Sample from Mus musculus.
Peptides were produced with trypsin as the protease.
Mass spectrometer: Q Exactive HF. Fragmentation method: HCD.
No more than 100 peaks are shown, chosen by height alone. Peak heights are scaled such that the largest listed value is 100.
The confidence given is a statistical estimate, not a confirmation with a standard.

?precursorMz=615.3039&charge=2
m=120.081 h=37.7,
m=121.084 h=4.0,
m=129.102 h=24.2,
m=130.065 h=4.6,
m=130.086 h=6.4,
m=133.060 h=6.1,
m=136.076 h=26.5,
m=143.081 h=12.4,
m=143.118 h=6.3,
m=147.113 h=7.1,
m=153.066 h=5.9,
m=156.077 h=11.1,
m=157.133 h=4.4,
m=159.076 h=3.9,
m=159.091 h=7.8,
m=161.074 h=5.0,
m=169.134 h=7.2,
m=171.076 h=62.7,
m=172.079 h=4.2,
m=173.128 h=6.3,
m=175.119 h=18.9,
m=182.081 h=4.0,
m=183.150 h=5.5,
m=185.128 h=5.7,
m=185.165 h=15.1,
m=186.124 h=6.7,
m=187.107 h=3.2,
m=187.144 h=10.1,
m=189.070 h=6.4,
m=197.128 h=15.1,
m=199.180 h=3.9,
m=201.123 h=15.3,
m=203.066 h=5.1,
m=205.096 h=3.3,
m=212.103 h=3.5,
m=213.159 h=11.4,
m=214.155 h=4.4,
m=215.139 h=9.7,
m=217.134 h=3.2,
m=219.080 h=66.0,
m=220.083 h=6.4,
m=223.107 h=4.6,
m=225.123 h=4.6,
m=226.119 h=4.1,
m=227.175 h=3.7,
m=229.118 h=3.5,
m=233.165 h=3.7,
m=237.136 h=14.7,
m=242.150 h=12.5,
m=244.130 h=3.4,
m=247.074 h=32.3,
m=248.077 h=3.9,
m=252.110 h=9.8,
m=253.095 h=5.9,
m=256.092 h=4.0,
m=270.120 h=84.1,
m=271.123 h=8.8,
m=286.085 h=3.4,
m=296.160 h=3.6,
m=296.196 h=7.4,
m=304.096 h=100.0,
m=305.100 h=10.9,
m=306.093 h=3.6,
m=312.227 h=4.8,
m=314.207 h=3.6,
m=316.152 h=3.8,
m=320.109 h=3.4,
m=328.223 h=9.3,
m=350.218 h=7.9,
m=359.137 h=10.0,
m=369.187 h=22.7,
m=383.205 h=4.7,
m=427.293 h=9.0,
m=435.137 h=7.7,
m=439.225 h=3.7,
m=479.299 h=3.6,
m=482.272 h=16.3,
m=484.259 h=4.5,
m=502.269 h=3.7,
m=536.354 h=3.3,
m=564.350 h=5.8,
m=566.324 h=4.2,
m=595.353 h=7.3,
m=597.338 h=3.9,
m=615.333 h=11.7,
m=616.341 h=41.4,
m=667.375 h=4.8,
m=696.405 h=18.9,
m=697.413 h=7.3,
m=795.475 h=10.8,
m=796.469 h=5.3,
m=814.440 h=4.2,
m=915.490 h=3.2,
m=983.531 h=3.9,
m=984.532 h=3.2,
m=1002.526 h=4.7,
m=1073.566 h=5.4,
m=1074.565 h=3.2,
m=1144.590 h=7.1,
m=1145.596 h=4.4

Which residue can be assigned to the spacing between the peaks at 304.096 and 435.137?
The spacing of 131.041 matches methionine (M), whose residue mass is 131.040.

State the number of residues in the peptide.
Length: 11 residues.

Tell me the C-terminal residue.
Asparagine (N)

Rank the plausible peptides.
1. DMGMVTILVHN (99%)

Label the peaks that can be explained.
133.060 [y1 +N], 270.120 [y2 +H], 369.187 [y3 +V], 482.272 [y4 +L], 595.353 [y5 +I], 696.405 [y6 +T], 795.475 [y7 +V], 983.531 [y9 +GM], 247.074 [b2 +DM], 304.096 [b3 +G], 435.137 [b4 +M], 252.110 [y2-H2O], 253.095 [y2-NH3], 286.085 [b3-H2O], 219.080 [a2], 296.196 [int(VTI-H2O)], 314.207 [int(VTI)], 320.109 [int(MGM)], 328.223 [int(TIL)], 350.218 [int(LVH)], 427.293 [int(VTIL)], 220.083 [a2 isotope], 248.077 [b2 isotope], 271.123 [y2 isotope], 305.100 [b3 isotope], 697.413 [y6 isotope], 984.532 [y9 isotope]

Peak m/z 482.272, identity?
The ion y4 gives the peak at m/z 482.272; it corresponds to the last 4 residues (LVHN), charge 1+.

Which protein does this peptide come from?
Bifunctional epoxide hydrolase 2 (Ephx2, P34914), residues 195 to 205.

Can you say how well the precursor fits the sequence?
The error is -0.9 ppm relative to the theoretical m/z of 615.3045.

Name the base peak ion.
The peak at m/z 304.096 belongs to b3, i.e. the first 3 residues (DMG), charge 1+.